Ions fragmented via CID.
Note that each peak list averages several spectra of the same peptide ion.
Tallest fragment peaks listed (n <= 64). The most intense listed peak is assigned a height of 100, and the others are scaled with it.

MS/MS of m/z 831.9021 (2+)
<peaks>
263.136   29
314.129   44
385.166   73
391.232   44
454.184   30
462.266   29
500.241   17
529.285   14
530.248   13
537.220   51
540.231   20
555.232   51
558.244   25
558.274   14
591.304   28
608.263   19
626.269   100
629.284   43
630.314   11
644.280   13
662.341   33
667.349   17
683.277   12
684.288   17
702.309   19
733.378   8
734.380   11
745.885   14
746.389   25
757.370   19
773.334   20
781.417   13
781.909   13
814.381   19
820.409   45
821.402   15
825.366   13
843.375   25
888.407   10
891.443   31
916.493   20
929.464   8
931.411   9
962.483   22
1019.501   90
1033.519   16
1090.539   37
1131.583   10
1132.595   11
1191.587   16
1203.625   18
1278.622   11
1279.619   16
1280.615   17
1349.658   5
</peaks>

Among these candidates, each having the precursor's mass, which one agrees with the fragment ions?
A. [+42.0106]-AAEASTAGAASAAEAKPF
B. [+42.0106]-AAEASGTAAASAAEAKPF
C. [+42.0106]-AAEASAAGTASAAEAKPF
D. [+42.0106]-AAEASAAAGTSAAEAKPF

Answer: A, [+42.0106]-AAEASTAGAASAAEAKPF. Compare the matched b and y ions: 18 for A, 16 for B, 14 for C and 13 for D.

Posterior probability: 99%
Fragment ions: 263.136 (y2), 314.129 (b3), 385.166 (b4), 391.232 (y3), 454.184 (b5-H2O), 462.266 (y4), 555.232 (b6-H2O), 591.304 (y5), 626.269 (b7-H2O), 644.280 (b7), 662.341 (y6), 733.378 (y7), 820.409 (y8), 821.402 (y8 isotope), 825.366 (b10-H2O), 843.375 (b10), 891.443 (y9), 962.483 (y10), 1019.501 (y11), 1090.539 (y12), 1191.587 (y13), 1278.622 (y14), 1279.619 (y14 isotope), 1280.615 (y14 2nd isotope), 1349.658 (y15)